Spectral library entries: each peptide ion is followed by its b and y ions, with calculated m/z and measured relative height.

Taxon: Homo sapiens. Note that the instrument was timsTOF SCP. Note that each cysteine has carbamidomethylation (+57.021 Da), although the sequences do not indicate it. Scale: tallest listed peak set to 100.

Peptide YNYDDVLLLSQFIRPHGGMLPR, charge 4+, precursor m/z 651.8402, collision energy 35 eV
m/z 278.114 intensité 69 <b(2)>
m/z 556.204 intensité 25 <b(4)>
m/z 640.856 intensité 91 <y(11)++>
m/z 748.401 intensité 70 <y(13)++>
m/z 770.299 intensité 14 <b(6)>
m/z 804.943 intensité 96 <y(14)++>
m/z 861.485 intensité 57 <y(15)++>
m/z 883.383 intensité 25 <b(7)>
m/z 918.027 intensité 100 <y(16)++>

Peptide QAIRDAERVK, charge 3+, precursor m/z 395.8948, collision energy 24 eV
m/z 301.685 intensité 66 <y(5)++>
m/z 402.282 intensité 49 <y(3)>
m/z 437.249 intensité 52 <y(7)++>
m/z 469.288 intensité 49 <b(4)>
m/z 493.791 intensité 95 <y(8)++>
m/z 520.286 intensité 57 <b(9)++>
m/z 529.309 intensité 100 <y(9)++>
m/z 531.325 intensité 41 <y(4)>
m/z 602.362 intensité 49 <y(5)>
m/z 717.389 intensité 38 <y(6)>

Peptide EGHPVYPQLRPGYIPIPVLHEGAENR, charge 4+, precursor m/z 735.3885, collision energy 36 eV
m/z 289.162 intensité 31 <y(2)>
m/z 324.130 intensité 49 <b(3)>
m/z 406.686 intensité 100 <y(7)++>
m/z 421.183 intensité 46 <b(4)>
m/z 463.228 intensité 48 <y(8)++>
m/z 489.242 intensité 30 <y(4)>
m/z 520.251 intensité 37 <b(5)>
m/z 546.263 intensité 30 <y(5)>
m/z 561.289 intensité 53 <y(10)++>
m/z 589.309 intensité 52 <b(10)++>
m/z 617.831 intensité 57 <y(11)++>
m/z 675.306 intensité 33 <y(6)>
m/z 683.315 intensité 44 <b(6)>
m/z 747.878 intensité 32 <b(13)++>
m/z 780.367 intensité 29 <b(7)>
m/z 804.420 intensité 65 <b(14)++>
m/z 804.431 intensité 64 <y(14)++>
m/z 812.365 intensité 56 <y(7)>
m/z 852.946 intensité 59 <b(15)++>
m/z 909.489 intensité 30 <b(16)++>
m/z 925.449 intensité 37 <y(8)>
m/z 958.015 intensité 34 <b(17)++>
m/z 959.518 intensité 36 <y(17)++>
m/z 1007.549 intensité 52 <b(18)++>
m/z 1024.517 intensité 21 <y(9)>
m/z 1064.091 intensité 39 <b(19)++>
m/z 1121.570 intensité 16 <y(10)>
m/z 1128.616 intensité 47 <y(20)++>
m/z 1210.148 intensité 24 <y(21)++>

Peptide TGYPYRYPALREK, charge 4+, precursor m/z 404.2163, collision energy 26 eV
m/z 419.193 intensité 97 <b(4)>
m/z 432.257 intensité 66 <y(3)>
m/z 516.801 intensité 100 <y(8)++>
m/z 545.341 intensité 40 <y(4)>
m/z 598.333 intensité 98 <y(9)++>
m/z 616.378 intensité 53 <y(5)>
m/z 646.859 intensité 59 <y(10)++>
m/z 713.430 intensité 88 <y(6)>
m/z 738.357 intensité 51 <b(6)>
m/z 876.494 intensité 47 <y(7)>

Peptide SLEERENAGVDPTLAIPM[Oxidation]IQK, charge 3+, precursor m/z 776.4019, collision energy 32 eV
m/z 330.166 intensité 100 <b(3)>
m/z 388.255 intensité 38 <y(3)>
m/z 493.731 intensité 46 <b(9)++>
m/z 543.265 intensité 60 <b(10)++>
m/z 564.328 intensité 80 <y(10)++>
m/z 600.778 intensité 41 <b(11)++>
m/z 621.842 intensité 43 <y(11)++>
m/z 632.344 intensité 74 <y(5)>
m/z 649.305 intensité 67 <b(12)++>
m/z 699.828 intensité 76 <b(13)++>
m/z 745.428 intensité 40 <y(6)>
m/z 791.889 intensité 52 <b(15)++>
m/z 816.465 intensité 69 <y(7)>
m/z 848.431 intensité 74 <b(16)++>
m/z 858.395 intensité 25 <b(7)>
m/z 929.549 intensité 43 <y(8)>
m/z 1085.522 intensité 38 <b(10)>
m/z 1200.549 intensité 24 <b(11)>

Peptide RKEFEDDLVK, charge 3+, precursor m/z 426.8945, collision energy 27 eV
m/z 246.181 intensité 35 <y(2)>
m/z 281.161 intensité 76 <b(4)++>
m/z 285.203 intensité 23 <b(2)>
m/z 359.265 intensité 21 <y(3)>
m/z 403.196 intensité 76 <b(6)++>
m/z 414.246 intensité 53 <b(3)>
m/z 433.219 intensité 100 <y(7)++>
m/z 460.709 intensité 52 <b(7)++>
m/z 474.292 intensité 38 <y(4)>
m/z 517.251 intensité 74 <b(8)++>
m/z 561.314 intensité 49 <b(4)>
m/z 589.319 intensité 38 <y(5)>
m/z 690.357 intensité 48 <b(5)>
m/z 718.362 intensité 43 <y(6)>
m/z 805.384 intensité 33 <b(6)>
m/z 865.430 intensité 13 <y(7)>
m/z 920.411 intensité 33 <b(7)>
m/z 1033.495 intensité 28 <b(8)>

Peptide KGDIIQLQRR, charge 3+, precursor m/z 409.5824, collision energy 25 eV
m/z 331.220 intensité 9 <y(2)>
m/z 350.714 intensité 21 <y(5)++>
m/z 407.256 intensité 36 <y(6)++>
m/z 414.235 intensité 20 <b(4)>
m/z 459.279 intensité 12 <y(3)>
m/z 463.798 intensité 53 <y(7)++>
m/z 521.312 intensité 24 <y(8)++>
m/z 526.814 intensité 15 <b(9)++>
m/z 527.319 intensité 16 <b(5)>
m/z 549.823 intensité 100 <y(9)++>
m/z 572.363 intensité 15 <y(4)>
m/z 700.421 intensité 11 <y(5)>
m/z 813.505 intensité 10 <y(6)>
m/z 896.520 intensité 15 <b(8)>

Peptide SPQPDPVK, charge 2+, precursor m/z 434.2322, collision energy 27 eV
m/z 343.234 intensité 74 <y(3)>
m/z 458.261 intensité 100 <y(4)>
m/z 525.230 intensité 33 <b(5)>
m/z 555.314 intensité 71 <y(5)>
m/z 622.283 intensité 56 <b(6)>
m/z 683.372 intensité 41 <y(6)>